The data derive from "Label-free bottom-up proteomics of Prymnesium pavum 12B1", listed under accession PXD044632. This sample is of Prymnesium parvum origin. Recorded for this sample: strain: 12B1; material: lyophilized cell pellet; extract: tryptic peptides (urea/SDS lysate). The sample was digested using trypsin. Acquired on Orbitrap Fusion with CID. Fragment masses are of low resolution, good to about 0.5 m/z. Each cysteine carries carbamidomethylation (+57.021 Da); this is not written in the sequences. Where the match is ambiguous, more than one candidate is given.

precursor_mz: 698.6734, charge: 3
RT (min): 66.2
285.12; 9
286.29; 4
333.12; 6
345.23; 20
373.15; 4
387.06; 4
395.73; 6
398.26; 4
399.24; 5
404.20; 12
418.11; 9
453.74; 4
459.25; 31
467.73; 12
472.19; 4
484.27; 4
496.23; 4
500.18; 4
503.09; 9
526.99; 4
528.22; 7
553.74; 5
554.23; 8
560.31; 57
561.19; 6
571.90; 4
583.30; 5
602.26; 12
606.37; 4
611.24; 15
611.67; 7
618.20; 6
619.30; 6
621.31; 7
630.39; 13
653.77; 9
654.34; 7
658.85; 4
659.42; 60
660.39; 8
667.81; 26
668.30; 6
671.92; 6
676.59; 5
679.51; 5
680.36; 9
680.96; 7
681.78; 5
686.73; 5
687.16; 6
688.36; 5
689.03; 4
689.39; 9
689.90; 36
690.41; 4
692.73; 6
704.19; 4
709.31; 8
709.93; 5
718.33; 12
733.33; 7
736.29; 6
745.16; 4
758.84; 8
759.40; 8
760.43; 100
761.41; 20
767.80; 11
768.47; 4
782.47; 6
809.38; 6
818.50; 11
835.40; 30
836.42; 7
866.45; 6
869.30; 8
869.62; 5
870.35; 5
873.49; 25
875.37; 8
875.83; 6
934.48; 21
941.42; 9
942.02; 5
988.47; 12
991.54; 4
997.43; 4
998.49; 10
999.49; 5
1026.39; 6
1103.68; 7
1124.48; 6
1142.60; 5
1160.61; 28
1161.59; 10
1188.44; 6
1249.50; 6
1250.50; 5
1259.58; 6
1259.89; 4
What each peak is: b3 = 333.12 | y3 = 345.23 | b7^2 = 418.11 | y4 = 459.25 | b8^2 = 467.73 | b9^2 = 496.23 | b10^2 = 554.23 | y5 = 560.31 | y5+i = 561.19 | b11-18^2 = 602.26 | b11^2 = 611.24 | y12^2 = 630.39 | y6 = 659.42 | y6+i = 660.39 | b12^2 = 667.81 | y13^2 = 680.36 | b6-18 or b13^2 = 718.33 | b6 = 736.29 | b14-18^2 = 758.84 | y7 = 760.43 | y7+i = 761.41 | b14^2 = 767.80 | b15^2 = 818.50 | b7 = 835.40 | b7+i = 836.42 | y8 = 873.49 | b16^2 = 875.37 | b8 = 934.48 | y9 = 988.47 | b9 = 991.54 | y11 = 1160.61 | y11+i = 1161.59 | y12 = 1259.58
ID: FGKDCQVVGDDLTVTNPTK (0.99)
Modifications: only the fixed ones; Calculated monoisotopic mass: 2093.0099 Da; Error: -5.5 ppm; Bonds covered: 12 of 18; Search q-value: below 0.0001; Source protein: phosphopyruvate hydratase (AB1Y20_018070, A0AB34JN10)